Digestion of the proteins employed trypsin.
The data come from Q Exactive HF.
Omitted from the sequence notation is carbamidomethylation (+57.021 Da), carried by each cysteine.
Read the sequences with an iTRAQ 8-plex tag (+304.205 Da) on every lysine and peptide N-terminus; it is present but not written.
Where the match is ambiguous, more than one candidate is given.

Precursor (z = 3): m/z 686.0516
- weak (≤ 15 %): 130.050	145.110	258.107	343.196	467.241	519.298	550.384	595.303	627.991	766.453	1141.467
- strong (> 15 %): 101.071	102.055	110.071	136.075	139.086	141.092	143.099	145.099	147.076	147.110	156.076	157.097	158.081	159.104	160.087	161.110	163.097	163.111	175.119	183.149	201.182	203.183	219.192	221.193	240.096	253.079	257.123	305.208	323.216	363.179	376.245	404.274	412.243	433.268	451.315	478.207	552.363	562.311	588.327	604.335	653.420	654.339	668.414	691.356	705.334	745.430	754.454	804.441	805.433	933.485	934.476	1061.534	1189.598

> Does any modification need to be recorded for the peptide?
No.

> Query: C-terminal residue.
Lysine, K.

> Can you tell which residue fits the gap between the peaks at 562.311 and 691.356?
The gap amounts to 129.045; the matching residue is glutamate (E) at residue mass 129.043.

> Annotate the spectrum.
| m/z | ion |
|---|---|
| 101.071 | imm(Q) |
| 102.055 | imm(E) |
| 343.196 | internal QIT |
| 433.268 | b1 |
| 451.315 | y1 |
| 552.363 | y2 |
| 562.311 | b2 |
| 653.420 | y3 |
| 691.356 | b3 |
| 754.454 | y4 |
| 804.441 | b4 |
| 933.485 | b5 |
| 1061.534 | b6 |
| 1189.598 | b7 |

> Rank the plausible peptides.
QEELEQQITTTK
Probability correct: 99%

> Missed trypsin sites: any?
The peptide contains none.

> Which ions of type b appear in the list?
b1, b2, b3, b4, b5, b6 and b7.